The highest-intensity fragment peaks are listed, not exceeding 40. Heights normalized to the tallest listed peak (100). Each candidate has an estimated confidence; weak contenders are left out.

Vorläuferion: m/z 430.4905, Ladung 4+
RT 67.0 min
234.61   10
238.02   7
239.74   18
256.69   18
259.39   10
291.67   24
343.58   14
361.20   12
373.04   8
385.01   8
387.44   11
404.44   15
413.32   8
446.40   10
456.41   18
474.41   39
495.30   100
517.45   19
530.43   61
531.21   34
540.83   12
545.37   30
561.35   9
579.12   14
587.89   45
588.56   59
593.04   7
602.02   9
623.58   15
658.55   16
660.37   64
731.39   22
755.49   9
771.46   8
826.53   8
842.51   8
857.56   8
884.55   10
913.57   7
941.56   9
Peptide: VRMSADAMLRALLGSK [0.99]
PTMs: none
Molecular formula: C72H131N23O21S2
Monoisotopic mass: 1717.9331 Da
Bond coverage: 10 of 15
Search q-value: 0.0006
Source protein: Troponin I, fast skeletal muscle (TNNI2, A0ABM5F8N1)
Position in protein: 137-152
Organism: Pogona vitticeps
Residues whose order the peaks leave open: R2-S4, L13-K16
Fragment ions: 404.44 is y4, 517.45 is y5, 259.39 is y5 2+, 588.56 is y6, 373.04 is y7 2+, 857.56 is y8, 530.43 is y10 2+, 587.89 is y11 2+, 623.58 is y12 2+, 540.83 is y15 3+, 474.41 is b4, 238.02 is b4 2+, 545.37 is b5, 660.37 is b6, 731.39 is b7, 602.02 is b11 2+, 579.12 is y11-H2O 2+, 456.41 is b4-H2O, 593.04 is b11-H2O 2+, 446.40 is a4, 387.44 is b3 or y4-NH3

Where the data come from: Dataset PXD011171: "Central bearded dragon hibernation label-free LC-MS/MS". In terms of species, the sample is from Pogona vitticeps. Protease: trypsin. MS instrument: Orbitrap Fusion Lumos. Low-resolution MS/MS; allow 0.5 m/z on fragment masses.